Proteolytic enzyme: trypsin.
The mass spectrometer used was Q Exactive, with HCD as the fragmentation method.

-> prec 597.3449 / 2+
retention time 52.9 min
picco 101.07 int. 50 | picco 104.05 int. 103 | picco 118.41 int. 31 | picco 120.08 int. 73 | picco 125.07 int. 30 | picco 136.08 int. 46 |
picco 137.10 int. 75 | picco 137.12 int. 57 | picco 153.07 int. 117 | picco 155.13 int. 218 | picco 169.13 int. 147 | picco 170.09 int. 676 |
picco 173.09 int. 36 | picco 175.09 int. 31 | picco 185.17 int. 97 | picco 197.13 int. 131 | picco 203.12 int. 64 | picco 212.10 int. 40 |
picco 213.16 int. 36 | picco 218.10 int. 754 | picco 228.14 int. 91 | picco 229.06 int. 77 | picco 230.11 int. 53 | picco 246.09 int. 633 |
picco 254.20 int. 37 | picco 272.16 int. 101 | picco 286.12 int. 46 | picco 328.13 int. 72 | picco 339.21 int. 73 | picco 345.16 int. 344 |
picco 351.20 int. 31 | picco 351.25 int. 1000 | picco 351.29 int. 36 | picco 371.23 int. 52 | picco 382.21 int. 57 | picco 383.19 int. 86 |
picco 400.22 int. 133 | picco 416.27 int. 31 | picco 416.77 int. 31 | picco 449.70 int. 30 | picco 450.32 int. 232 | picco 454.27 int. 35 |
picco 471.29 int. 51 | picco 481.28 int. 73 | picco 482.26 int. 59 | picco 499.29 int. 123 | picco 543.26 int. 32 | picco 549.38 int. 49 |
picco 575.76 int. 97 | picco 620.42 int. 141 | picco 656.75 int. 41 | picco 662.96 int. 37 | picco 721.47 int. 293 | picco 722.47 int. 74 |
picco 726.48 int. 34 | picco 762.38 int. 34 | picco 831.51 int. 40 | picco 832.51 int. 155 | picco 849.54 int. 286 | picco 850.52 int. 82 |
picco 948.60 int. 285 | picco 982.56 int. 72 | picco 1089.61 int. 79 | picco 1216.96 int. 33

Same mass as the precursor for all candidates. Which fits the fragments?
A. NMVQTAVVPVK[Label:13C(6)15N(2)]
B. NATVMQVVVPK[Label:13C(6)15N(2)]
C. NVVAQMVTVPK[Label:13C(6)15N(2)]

Answer: A
For the b and y ions, the match counts are 11 for A, 4 for B and 2 for C.

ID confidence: 99%
Fragment annotation:
- y1, 155.13
- y2, 254.20
- y3, 351.25
- y4, 450.32
- y5, 549.38
- y6, 620.42
- y7, 721.47
- y8, 849.54
- y9, 948.60
- b2, 246.09
- b3, 345.16
- y1-H2O, 137.12
- y8-H2O, 831.51
- y8-NH3, 832.51
- y8-H2O^2, 416.27
- b2-NH3, 229.06
- b3-NH3, 328.13
- a2, 218.10
- int(VP-CO), 169.13
- int(TA), 173.09
- int(VP), 197.13
- int(QT-H2O), 212.10
- int(VQ), 228.14
- int(QT), 230.11
- int(TAV), 272.16
- int(TAVV), 371.23
- int(VQTA), 400.22
- imm. Q, 101.07
- imm. M, 104.05
- y8-H2O^2 M+1, 416.77